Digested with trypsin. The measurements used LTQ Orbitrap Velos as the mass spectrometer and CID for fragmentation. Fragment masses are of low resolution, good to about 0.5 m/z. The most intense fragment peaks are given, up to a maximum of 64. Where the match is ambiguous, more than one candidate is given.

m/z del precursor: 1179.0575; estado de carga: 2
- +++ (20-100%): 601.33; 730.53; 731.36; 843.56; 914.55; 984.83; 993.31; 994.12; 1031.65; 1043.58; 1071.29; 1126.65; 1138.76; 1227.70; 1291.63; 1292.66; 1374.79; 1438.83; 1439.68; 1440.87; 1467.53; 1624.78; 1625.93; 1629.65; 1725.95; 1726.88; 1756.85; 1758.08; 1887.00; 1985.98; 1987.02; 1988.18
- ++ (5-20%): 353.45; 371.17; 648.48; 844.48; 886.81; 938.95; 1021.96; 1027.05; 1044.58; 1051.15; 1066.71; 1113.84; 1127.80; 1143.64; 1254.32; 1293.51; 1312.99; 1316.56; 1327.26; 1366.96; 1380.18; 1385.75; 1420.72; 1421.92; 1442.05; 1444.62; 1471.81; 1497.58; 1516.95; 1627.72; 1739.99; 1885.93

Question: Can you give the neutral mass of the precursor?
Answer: The m/z less the proton mass (1.00728), all multiplied by 2, is 2356.100 Da.

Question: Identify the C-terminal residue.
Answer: Residue: arginine (R).

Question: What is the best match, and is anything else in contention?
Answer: VASNPYTWFTM(ox)EALEETWR(+10) - 99%

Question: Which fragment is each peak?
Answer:
371.17	y2
601.33	y4
730.53	y5
843.56	y6
914.55	y7
1043.58	y8
1291.63	y10
1438.83	y11
1624.78	y12
1725.95	y13
1985.98	y15
1066.71	b9
1627.72	b14
1756.85	b15
1885.93	b16
1420.72	y11-H2O
1739.99	b15-NH3
731.36	y5 isotope
844.48	y6 isotope
1044.58	y8 isotope
1292.66	y10 isotope
1439.68	y11 isotope
1625.93	y12 isotope
1726.88	y13 isotope
1887.00	b16 isotope

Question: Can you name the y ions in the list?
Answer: y2, y4, y5, y6, y7, y8, y10, y11, y12, y13 and y15.

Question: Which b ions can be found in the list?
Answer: b9, b14, b15 and b16.